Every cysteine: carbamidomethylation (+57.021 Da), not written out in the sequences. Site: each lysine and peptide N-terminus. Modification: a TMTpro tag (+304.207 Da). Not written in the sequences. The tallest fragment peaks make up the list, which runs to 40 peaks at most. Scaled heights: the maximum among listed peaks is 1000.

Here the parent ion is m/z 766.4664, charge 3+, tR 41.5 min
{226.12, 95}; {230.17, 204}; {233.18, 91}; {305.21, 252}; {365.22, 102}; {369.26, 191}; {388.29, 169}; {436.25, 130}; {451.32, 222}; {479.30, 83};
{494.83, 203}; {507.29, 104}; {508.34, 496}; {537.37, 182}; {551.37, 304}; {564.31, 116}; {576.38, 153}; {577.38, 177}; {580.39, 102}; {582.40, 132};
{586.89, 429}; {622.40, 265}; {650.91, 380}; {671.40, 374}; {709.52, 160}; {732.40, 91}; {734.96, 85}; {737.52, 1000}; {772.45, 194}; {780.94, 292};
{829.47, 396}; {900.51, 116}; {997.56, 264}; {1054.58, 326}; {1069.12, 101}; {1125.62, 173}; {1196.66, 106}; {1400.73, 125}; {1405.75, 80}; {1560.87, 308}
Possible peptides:
* KPPGLAAGPAGTYGK 0.99
Bond coverage: 13 of 14; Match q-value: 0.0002; Source protein: Trinucleotide repeat-containing gene 18 protein (TNRC18, O15417); Position in protein: 974-988; Taxon: Homo sapiens
Peak annotations: internal-AGP at 226.12, tag ion at 305.21, internal-PPGL at 365.22, b1^2 at 369.26, internal-PPGLA at 436.25, y1 at 451.32, b4^2 at 494.83, internal-PPGLAA at 507.29, y2 at 508.34, b5^2 at 551.37, b6^2 at 586.89, b7^2 at 622.40, b8^2 at 650.91, y3 at 671.40, a1 at 709.52, y13^2 at 732.40, b10^2 at 734.96, b1 at 737.52, y4 at 772.45, y14^2 at 780.94, y5 at 829.47, y6 at 900.51, y7 at 997.56, y8 at 1054.58, y9 at 1125.62, y10 at 1196.66, y14 at 1560.87

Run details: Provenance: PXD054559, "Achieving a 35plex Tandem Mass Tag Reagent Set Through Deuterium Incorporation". The sample derives from Homo sapiens. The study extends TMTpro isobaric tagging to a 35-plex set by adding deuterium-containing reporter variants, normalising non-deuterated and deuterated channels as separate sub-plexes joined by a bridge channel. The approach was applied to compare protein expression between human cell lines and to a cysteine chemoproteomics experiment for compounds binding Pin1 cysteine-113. Experimental condition: material: cells. The digest was prepared with trypsin. Ions fragmented via HCD.